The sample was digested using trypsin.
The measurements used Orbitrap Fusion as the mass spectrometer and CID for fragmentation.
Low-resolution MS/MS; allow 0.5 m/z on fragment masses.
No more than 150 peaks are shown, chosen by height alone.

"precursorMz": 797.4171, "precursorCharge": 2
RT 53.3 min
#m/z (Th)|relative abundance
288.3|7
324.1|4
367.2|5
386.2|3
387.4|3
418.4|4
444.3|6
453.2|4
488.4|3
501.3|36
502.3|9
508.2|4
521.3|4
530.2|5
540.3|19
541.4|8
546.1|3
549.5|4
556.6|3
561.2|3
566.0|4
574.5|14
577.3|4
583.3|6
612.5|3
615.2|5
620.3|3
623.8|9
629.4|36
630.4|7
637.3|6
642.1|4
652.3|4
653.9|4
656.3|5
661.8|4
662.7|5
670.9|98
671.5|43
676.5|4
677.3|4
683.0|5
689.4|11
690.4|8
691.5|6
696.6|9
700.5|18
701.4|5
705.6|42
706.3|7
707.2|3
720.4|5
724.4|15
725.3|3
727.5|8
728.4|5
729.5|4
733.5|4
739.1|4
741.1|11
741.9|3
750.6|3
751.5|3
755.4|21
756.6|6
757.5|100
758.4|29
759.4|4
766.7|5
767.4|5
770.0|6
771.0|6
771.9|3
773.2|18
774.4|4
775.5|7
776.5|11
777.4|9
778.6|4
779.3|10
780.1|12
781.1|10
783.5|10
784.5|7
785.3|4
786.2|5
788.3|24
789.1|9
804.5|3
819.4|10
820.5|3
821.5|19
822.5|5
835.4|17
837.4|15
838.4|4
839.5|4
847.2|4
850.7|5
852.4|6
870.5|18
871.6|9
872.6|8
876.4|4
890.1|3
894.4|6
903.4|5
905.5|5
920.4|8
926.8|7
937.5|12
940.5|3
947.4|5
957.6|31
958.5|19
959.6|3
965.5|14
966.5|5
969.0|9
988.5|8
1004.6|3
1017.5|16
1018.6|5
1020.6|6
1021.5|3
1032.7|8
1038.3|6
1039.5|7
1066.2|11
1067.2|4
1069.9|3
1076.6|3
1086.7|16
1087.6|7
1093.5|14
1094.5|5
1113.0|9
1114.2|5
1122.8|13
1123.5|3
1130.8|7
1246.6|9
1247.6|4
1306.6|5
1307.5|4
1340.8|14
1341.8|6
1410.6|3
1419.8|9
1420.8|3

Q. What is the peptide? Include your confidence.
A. LAYC[Carbamidomethyl]ESLGAQGGVLR
Est. probability: 99%

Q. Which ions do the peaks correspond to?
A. y2 at 288.3, y3 at 387.4, y4 at 444.3, y5 at 501.3, y5+i at 502.3, b4 at 508.2, y12(2+) at 623.8, y6 at 629.4, y6+i at 630.4, b5 at 637.3, y7 at 700.5, y7+i at 701.4, y13(2+) at 705.6, b6-H2O at 706.3, b6-H2O+i at 707.2, b6 at 724.4, b6+i at 725.3, y14(2+) at 741.1, y8 at 757.5, y8+i at 758.4, prec-H2O(2+) at 788.3, b7-H2O at 819.4, b7-H2O+i at 820.5, b7 at 837.4, b7+i at 838.4, y9 at 870.5, y9+i at 871.6, b8 at 894.4, a9 at 937.5, b9-H2O at 947.4, y10 at 957.6, y10+i at 958.5, b9 at 965.5, b9+i at 966.5, b10-NH3 at 1076.6, y11 at 1086.7, y11+i at 1087.6, b10 at 1093.5, b10+i at 1094.5, y12 at 1246.6, y12+i at 1247.6, b13 at 1306.6, b13+i at 1307.5, b14 at 1419.8, b14+i at 1420.8

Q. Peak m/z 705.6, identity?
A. m/z 705.6 represents y13(2+), namely the last 13 residues (YCESLGAQGGVLR), charge 2+.

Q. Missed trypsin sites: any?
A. No, none.